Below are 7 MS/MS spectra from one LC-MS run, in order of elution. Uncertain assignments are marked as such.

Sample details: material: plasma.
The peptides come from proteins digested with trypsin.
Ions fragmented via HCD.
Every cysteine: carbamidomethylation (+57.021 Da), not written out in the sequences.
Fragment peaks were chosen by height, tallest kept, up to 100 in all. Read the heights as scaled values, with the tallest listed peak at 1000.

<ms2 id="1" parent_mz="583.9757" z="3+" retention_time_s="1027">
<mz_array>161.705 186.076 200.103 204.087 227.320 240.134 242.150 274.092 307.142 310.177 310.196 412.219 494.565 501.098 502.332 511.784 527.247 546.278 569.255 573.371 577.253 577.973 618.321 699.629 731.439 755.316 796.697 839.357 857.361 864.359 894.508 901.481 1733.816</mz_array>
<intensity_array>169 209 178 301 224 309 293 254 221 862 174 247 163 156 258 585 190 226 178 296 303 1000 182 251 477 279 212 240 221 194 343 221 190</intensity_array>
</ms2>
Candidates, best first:
1. EKAEAQAQYSAAVAKGK (0.90)
Modified residues: none
Backbone bonds with an ion: 5 of 16
Measured neutral mass: 1748.905 Da
Peak assignments: {"577.973": "precursor-H2O+++", "511.784": "y10++", "731.439": "y8", "894.508": "y9", "240.134": "b2-H2O", "573.371": "y6", "242.150": "internal-AAV", "502.332": "y5"}

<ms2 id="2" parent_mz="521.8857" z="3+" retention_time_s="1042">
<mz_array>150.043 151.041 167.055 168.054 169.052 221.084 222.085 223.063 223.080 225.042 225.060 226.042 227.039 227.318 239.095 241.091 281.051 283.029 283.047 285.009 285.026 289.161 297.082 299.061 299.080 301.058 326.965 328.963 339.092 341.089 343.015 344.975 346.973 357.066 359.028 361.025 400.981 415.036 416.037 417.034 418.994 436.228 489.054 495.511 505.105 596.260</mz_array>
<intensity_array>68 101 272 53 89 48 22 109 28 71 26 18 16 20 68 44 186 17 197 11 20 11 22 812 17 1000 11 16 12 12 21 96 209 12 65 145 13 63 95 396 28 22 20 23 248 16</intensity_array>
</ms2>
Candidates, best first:
1. QGHVEQCECFGGR (0.90)
Modified residues: only the fixed ones
Backbone bonds with an ion: 3 of 12
Measured neutral mass: 1562.635 Da
Peak assignments: {"436.228": "y4", "596.260": "y5", "289.161": "y3"}

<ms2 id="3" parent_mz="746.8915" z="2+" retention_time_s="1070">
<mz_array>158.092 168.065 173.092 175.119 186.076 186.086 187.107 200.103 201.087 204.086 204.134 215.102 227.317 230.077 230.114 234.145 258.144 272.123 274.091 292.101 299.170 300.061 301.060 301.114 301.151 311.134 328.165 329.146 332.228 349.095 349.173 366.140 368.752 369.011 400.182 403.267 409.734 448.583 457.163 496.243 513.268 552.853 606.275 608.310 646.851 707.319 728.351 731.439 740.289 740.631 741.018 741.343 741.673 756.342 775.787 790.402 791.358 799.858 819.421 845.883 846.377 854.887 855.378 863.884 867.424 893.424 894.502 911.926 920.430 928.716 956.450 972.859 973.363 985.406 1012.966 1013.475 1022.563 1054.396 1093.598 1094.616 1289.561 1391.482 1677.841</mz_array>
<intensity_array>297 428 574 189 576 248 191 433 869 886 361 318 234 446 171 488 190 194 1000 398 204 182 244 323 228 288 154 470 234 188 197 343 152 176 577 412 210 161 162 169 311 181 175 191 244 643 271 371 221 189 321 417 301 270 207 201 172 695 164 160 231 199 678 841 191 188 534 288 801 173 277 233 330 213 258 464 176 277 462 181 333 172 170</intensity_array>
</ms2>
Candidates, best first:
1. AEAQAQYSAAVAKGK (0.99)
Modified residues: none
Backbone bonds with an ion: 9 of 14
Measured neutral mass: 1491.768 Da
Peak assignments: {"201.087": "b2", "400.182": "b4", "173.092": "a2", "894.502": "y9", "1093.598": "y11", "403.267": "y4", "731.439": "y8", "204.134": "y2", "646.851": "y13++", "332.228": "y3", "272.123": "b3", "187.107": "y2-NH3", "1022.563": "y10"}

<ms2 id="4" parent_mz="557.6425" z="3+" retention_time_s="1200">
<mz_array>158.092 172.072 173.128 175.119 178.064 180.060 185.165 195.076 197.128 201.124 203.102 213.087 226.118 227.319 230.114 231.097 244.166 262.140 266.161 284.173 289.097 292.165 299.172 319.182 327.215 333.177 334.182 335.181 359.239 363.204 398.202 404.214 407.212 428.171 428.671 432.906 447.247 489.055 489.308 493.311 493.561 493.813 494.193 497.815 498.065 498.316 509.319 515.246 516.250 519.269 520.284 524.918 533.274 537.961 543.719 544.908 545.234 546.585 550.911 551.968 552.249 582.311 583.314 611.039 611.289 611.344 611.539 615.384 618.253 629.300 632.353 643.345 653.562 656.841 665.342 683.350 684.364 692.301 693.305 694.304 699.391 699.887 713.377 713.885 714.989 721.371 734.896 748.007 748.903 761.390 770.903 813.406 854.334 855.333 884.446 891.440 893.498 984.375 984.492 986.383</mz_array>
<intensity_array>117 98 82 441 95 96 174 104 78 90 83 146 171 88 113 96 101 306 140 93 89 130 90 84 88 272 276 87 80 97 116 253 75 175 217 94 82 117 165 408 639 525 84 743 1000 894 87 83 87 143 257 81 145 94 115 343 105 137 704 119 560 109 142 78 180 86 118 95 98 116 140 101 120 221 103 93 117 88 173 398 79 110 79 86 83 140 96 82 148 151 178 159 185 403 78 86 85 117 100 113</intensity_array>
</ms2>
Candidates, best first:
1. IVRQRQEELCLAR (0.90)
Modified residues: only the fixed ones
Backbone bonds with an ion: 7 of 12
Measured neutral mass: 1669.906 Da
Peak assignments: {"175.119": "y1", "520.284": "b8++", "656.841": "b10++", "770.903": "y12-NH3++", "185.165": "a2", "761.390": "y6", "748.903": "b12++", "519.269": "y4", "721.371": "y11-NH3++", "632.353": "y5", "551.968": "precursor-NH3+++", "158.092": "y1-NH3", "327.215": "b5++", "893.498": "b7-NH3", "447.247": "b7-NH3++", "359.239": "y3", "713.377": "b11++"}

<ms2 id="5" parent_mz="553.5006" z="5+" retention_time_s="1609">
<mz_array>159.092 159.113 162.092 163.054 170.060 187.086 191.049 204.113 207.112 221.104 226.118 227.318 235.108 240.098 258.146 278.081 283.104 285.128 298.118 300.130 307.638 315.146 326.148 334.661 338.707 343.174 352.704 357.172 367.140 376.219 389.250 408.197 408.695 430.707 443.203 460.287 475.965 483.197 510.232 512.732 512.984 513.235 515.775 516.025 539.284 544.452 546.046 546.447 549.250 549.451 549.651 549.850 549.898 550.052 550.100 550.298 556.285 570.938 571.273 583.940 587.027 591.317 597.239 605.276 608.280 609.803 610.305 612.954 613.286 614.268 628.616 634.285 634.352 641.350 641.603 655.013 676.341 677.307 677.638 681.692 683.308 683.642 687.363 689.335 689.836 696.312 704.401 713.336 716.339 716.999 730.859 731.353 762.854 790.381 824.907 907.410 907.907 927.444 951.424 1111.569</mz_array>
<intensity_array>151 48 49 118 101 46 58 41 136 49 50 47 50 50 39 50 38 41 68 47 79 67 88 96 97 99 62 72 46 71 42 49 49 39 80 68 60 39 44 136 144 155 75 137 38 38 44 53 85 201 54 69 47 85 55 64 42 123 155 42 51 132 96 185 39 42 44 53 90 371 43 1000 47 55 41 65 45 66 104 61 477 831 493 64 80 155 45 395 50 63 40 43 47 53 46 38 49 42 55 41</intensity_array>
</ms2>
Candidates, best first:
1. TTM[Oxidation]KIIPFNRLTIGEGQQHHLGGAK (0.60)
Measured neutral mass: 2762.467 Da
Peak assignments: {"687.363": "y19+++", "591.317": "b5", "655.013": "y18+++", "550.298": "precursor-NH3^5 isotope", "352.704": "b6++", "550.100": "precursor-NH3^5", "549.898": "precursor-H2O^5", "704.401": "b6", "610.305": "y12++ isotope", "609.803": "y12++", "258.146": "y3-NH3"}

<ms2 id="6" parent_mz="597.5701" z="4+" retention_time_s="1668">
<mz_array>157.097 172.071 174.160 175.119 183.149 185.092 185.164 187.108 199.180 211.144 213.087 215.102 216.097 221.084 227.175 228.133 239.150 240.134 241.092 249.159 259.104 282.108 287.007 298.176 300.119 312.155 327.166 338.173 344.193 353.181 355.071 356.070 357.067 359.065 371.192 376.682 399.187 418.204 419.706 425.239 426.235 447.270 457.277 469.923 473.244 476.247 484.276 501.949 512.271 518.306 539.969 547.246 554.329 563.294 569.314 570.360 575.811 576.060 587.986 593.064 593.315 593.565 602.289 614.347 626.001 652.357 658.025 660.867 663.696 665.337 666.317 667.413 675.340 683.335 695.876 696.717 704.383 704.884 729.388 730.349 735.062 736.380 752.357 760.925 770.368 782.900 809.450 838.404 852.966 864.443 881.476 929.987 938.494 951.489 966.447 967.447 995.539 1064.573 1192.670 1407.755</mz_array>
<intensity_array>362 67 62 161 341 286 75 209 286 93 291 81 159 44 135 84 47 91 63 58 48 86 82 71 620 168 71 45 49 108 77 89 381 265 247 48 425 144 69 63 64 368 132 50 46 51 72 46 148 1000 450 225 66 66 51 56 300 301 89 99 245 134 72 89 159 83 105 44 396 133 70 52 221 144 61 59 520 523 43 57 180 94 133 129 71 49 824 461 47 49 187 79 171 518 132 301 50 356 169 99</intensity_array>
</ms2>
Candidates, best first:
1. SPDVINGSPISQKIIYKENER (0.99)
Modified residues: none
Backbone bonds with an ion: 19 of 20
Measured neutral mass: 2386.251 Da
Peak assignments: {"809.450": "y13++", "300.119": "b3", "704.884": "y11++ isotope", "704.383": "y11++", "951.489": "y7", "838.404": "y6", "539.969": "y13+++", "399.187": "b4", "663.696": "y17+++", "157.097": "a2", "1064.573": "y8", "183.149": "internal-PI-CO", "576.060": "y20++++ isotope", "575.811": "y20++++", "213.087": "internal-PD", "199.180": "internal-II-CO", "185.092": "b2", "371.192": "a4", "593.315": "precursor-NH3++++", "547.246": "y4", "675.340": "y5", "187.108": "internal-DV-CO", "881.476": "y15++", "735.062": "y19+++", "938.494": "y16++", "1192.670": "y9", "312.155": "internal-PDV", "175.119": "y1", "216.097": "internal-SQ", "626.001": "y16+++", "512.271": "b5", "418.204": "y3", "683.335": "b7", "227.175": "internal-II", "593.565": "precursor-NH3++++ isotope", "752.357": "b8-H2O", "457.277": "internal-ISQK", "760.925": "y12++", "1407.755": "y11", "593.064": "precursor-H2O++++", "211.144": "internal-PI", "587.986": "y15+++", "614.347": "b17+++", "282.108": "b3-H2O", "228.133": "internal-IN", "652.357": "y10-NH3++", "215.102": "internal-DV", "929.987": "y16-NH3++", "484.276": "a5", "298.176": "internal-SPI", "770.368": "b8", "419.706": "y6++", "172.071": "internal-NG", "554.329": "internal-PISQK", "426.235": "internal-PISQ", "425.239": "internal-PDVI", "241.092": "internal-NGS-H2O", "695.876": "y11-NH3++", "696.717": "y18+++", "667.413": "internal-PISQKI", "476.247": "y7++", "469.923": "y11+++", "344.193": "internal-SQK", "259.104": "internal-NGS", "852.966": "y14++", "338.173": "y5++", "660.867": "y10++"}

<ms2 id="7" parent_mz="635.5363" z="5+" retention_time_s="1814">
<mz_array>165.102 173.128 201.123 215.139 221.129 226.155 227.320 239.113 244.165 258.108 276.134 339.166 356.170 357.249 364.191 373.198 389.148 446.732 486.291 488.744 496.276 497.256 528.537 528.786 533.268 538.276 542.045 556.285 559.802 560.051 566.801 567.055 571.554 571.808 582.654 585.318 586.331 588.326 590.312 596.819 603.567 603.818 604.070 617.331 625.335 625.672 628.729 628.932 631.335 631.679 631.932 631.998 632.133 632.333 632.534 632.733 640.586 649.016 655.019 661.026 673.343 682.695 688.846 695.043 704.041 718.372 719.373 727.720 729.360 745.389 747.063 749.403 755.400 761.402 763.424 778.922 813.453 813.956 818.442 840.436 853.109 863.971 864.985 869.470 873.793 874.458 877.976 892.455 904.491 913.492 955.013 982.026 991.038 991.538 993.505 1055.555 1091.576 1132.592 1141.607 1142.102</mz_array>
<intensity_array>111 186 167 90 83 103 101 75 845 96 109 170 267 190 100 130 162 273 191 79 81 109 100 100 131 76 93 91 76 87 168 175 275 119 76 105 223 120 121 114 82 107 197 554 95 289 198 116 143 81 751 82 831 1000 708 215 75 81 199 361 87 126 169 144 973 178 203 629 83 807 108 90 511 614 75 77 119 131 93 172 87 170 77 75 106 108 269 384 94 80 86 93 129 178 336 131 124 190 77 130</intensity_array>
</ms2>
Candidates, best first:
1. FAHTVVTSRVVNRANTVQEATFQMELPK (0.90)
Modified residues: none
Backbone bonds with an ion: 13 of 27
Measured neutral mass: 3172.645 Da
Peak assignments: {"632.333": "precursor-NH3^5 isotope", "704.041": "b19+++", "244.165": "y2", "632.133": "precursor-NH3^5", "745.389": "y6", "631.932": "precursor-H2O^5", "632.534": "precursor-NH3^5 2nd isotope", "727.720": "b20+++", "761.402": "b21+++", "617.331": "y5", "892.455": "y7", "661.026": "b18+++", "993.505": "y8", "446.732": "y7++", "356.170": "b3", "632.733": "precursor-NH3^5 3rd isotope", "486.291": "y4", "357.249": "y3", "1132.592": "b21-H2O++", "173.128": "internal-TV-CO", "991.538": "b18++ isotope", "840.436": "y22+++", "201.123": "internal-TV", "389.148": "internal-QME", "1055.555": "b19++", "373.198": "y6++", "1142.102": "b21++ isotope", "991.038": "b18++", "497.256": "y8++", "276.134": "internal-FQ", "585.318": "b16+++", "226.155": "y2-H2O", "364.191": "y6-H2O++", "258.108": "internal-QE", "818.442": "b15-NH3++", "982.026": "b18-H2O++", "556.285": "b5", "853.109": "b23+++", "488.744": "y8-NH3++", "1141.607": "b21++", "538.276": "b5-H2O", "239.113": "internal-HT"}